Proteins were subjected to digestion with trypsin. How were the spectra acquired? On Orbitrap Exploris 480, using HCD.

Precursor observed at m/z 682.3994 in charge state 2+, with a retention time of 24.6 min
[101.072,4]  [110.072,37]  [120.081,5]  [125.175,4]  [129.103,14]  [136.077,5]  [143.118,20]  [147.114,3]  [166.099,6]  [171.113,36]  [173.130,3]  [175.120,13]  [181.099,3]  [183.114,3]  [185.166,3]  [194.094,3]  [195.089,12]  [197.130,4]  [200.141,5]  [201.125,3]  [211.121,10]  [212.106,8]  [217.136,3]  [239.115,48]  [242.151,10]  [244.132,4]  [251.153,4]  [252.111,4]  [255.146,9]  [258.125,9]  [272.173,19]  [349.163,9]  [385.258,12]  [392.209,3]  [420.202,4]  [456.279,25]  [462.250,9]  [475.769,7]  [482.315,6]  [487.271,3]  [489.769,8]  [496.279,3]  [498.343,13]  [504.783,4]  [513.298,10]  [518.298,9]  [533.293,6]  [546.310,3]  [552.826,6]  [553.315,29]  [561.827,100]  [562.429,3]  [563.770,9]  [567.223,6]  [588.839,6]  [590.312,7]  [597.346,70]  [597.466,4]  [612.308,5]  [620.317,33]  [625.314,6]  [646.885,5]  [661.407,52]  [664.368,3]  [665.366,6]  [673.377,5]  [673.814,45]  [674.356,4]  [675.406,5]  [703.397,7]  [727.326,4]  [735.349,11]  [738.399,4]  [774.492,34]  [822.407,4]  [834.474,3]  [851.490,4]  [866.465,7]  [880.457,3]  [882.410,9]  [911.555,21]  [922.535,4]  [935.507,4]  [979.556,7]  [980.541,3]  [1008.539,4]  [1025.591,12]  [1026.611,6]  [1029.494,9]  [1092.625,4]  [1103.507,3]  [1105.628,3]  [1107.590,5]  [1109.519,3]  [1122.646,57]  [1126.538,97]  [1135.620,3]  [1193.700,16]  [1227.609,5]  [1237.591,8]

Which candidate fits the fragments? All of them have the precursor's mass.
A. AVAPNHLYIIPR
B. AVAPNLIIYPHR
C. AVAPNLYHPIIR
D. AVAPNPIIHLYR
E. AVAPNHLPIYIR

It's A: AVAPNHLYIIPR. Series b and y, matched ions: 20 for A, 12 for B, 14 for C, 13 for D and 16 for E.

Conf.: 99%
Fragment matches: 110.07 [imm. H]; 136.08 [imm. Y]; 143.12 [a2]; 171.11 [b2]; 175.12 [y1]; 212.11 [internal-PN]; 242.15 [b3]; 251.15 [internal-HL]; 252.11 [internal-NH]; 255.15 [y2-NH3]; 272.17 [y2]; 349.16 [internal-PNH]; 385.26 [y3]; 420.20 [internal-APNH]; 456.28 [y7^2]; 462.25 [internal-PNHL]; 498.34 [y4]; 504.78 [y8-NH3^2]; 513.30 [y8^2]; 553.32 [y9-NH3^2]; 561.83 [y9^2]; 588.84 [y10-NH3^2]; 590.31 [b6]; 597.35 [y10^2]; 625.31 [internal-PNHLY]; 646.89 [y11^2]; 661.41 [y5]; 703.40 [b7]; 738.40 [internal-PNHLYI]; 774.49 [y6]; 866.47 [b8]; 911.56 [y7]; 1025.59 [y8]; 1092.63 [b10]; 1105.63 [y9-NH3]; 1122.65 [y9]